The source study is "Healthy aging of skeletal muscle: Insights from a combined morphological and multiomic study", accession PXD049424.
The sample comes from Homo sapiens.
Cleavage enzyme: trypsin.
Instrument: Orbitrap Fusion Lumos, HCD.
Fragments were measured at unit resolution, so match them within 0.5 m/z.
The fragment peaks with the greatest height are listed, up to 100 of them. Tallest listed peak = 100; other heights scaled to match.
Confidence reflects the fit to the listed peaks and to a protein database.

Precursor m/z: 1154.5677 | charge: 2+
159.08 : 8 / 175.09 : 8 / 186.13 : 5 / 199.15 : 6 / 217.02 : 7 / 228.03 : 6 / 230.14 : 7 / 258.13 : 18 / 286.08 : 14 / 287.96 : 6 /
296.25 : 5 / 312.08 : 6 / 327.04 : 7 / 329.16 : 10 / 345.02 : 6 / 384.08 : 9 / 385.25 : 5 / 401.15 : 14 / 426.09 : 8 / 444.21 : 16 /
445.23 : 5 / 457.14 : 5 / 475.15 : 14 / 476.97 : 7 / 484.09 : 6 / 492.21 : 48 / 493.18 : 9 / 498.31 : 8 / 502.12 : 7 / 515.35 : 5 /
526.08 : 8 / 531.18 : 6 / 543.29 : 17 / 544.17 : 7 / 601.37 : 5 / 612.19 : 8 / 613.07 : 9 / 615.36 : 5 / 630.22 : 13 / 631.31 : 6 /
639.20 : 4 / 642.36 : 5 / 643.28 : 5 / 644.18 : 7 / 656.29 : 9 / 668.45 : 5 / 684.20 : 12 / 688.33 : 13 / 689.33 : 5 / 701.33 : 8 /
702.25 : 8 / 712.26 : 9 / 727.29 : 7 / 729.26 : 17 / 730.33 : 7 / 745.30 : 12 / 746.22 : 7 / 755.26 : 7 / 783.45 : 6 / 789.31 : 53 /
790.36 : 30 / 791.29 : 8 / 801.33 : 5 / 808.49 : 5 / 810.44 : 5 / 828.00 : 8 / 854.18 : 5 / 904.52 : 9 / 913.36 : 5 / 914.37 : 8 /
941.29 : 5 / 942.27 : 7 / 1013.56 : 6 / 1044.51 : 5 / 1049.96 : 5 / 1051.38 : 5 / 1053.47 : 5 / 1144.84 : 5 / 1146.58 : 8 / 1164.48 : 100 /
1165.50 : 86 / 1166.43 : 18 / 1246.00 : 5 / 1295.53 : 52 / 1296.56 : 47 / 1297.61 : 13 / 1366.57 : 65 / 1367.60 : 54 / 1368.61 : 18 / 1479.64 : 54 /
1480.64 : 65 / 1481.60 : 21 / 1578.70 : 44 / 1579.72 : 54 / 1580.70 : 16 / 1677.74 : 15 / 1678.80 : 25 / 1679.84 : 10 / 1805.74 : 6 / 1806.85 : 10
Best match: unknown
Precursor neutral mass: 2307.121 Da